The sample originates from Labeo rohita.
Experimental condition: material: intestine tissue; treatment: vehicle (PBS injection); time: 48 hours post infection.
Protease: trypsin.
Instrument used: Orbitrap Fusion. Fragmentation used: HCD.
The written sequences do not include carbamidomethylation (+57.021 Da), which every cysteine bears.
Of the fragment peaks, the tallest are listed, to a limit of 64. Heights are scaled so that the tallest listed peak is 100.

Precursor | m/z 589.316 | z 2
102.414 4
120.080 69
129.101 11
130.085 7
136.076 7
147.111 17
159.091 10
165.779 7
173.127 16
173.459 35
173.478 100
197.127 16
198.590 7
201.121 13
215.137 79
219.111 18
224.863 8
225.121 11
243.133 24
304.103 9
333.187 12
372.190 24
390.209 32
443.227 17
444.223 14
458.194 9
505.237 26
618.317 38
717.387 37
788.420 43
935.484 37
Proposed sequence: ELFAVLN(deam)GWK, probability 99%
Mods: deamidation on N7; Formula: C57H84N12O15; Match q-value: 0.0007; Neutral mass: 1176.617 Da
Fragment matches:
102.414 4 n/a
120.080 69 immonium F
129.101 11 y1-H2O
130.085 7 y1-NH3
136.076 7 n/a
147.111 17 y1
159.091 10 immonium W
165.779 7 n/a
173.127 16 n/a
173.459 35 n/a
173.478 100 n/a
197.127 16 n/a
198.590 7 n/a
201.121 13 n/a
215.137 79 a2
219.111 18 int FA
224.863 8 n/a
225.121 11 b2-H2O
243.133 24 b2
304.103 9 n/a
333.187 12 y2
372.190 24 b3-H2O
390.209 32 b3
443.227 17 b4-H2O
444.223 14 n/a
458.194 9 n/a
505.237 26 y4
618.317 38 y5
717.387 37 y6
788.420 43 b7
935.484 37 y8